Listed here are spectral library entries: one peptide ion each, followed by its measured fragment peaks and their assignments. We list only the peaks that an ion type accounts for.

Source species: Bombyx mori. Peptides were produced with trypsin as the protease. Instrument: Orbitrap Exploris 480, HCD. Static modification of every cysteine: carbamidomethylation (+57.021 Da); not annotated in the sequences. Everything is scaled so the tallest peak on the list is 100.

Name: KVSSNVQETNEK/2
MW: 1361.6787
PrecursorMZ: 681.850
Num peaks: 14
147.114 100 y1
200.178 29 a2
210.162 40 b2-H2O
211.145 28 b2-NH3
228.172 90 b2
258.147 54 y2-H2O
276.158 54 y2
315.205 25 b3
390.201 65 y3
491.249 78 y4
620.292 56 y5
731.329 28 y6-NH3
748.353 41 y6
1135.521 42 y10
Probability: 99%

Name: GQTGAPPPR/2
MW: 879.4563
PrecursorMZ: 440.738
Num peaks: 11
101.072 70 imm Q
112.087 33 imm R-NH3
158.094 27 a2
169.063 22 b2-NH3
175.120 100 y1
186.089 35 b2
233.644 19 y4++
327.130 28 b4-NH3
466.281 98 y4
594.342 29 y6
695.390 46 y7
Probability: 98%

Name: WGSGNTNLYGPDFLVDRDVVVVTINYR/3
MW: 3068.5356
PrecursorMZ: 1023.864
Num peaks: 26
216.099 6 int NT
244.111 8 b2
331.143 5 b3
485.181 9 b5-NH3
586.230 8 b6-NH3
666.364 6 y5
667.387 19 y11++
700.270 8 b7-NH3
765.429 8 y6
774.437 5 y13++
813.362 8 b8-NH3
864.508 8 y7
904.518 28 y15++
963.556 8 y8
1010.555 23 y17++
1039.070 72 y18++
1062.648 6 y9
1120.607 61 y19++
1121.099 100 y19++ 13C
1177.145 20 y20++
1177.645 36 y20++ 13C
1234.166 19 y21++
1234.665 36 y21++ 13C
1284.695 13 y22++
1442.247 7 y26++
1442.752 14 y26++ 13C
Probability: 90%

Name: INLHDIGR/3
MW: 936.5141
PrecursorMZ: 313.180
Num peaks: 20
110.072 96 imm H
158.093 9 y1-NH3
175.120 20 y1
200.141 62 a2
211.109 6 b2-NH3
215.115 9 y2-NH3
223.156 6 int LH-CO
228.136 7 b2
232.142 22 y2
251.152 10 int LH
253.095 17 int HD
299.161 87 y5++
345.227 71 y3
347.186 8 y6-NH3++
355.703 10 y6++
404.212 9 y7-NH3++
412.724 6 y7++
460.254 100 y4
580.289 6 y5-NH3
597.314 70 y5
Probability: 99%

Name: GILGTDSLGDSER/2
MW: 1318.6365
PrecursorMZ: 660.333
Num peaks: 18
143.119 85 a2
159.078 11 int GT
171.114 48 b2
175.120 35 y1
217.083 7 int TD
284.199 6 b3
391.196 33 y3
509.730 9 y10-H2O++
563.245 48 y5
566.274 6 y11-H2O++
676.331 20 y6
763.364 51 y7
878.392 34 y8
979.440 30 y9
1018.453 19 y10-H2O
1036.461 100 y10
1131.540 7 y11-H2O
1149.548 29 y11
Probability: 99%

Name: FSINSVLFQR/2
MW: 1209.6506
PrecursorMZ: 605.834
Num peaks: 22
173.130 21 int SI-CO
175.120 26 y1
201.124 8 int SI
202.084 11 int NS
207.114 37 a2
217.099 11 b2-H2O
228.136 8 int IN
235.109 32 b2
286.152 8 y2-NH3
301.155 11 int NSV
303.179 10 y2
315.168 6 int SIN
330.183 14 b3-H2O
450.250 25 y3
563.334 47 y4
662.403 27 y5
749.435 52 y6
846.457 15 y7-NH3
863.479 100 y7
959.535 6 y8-NH3
976.563 29 y8
1063.596 20 y9
Probability: 99%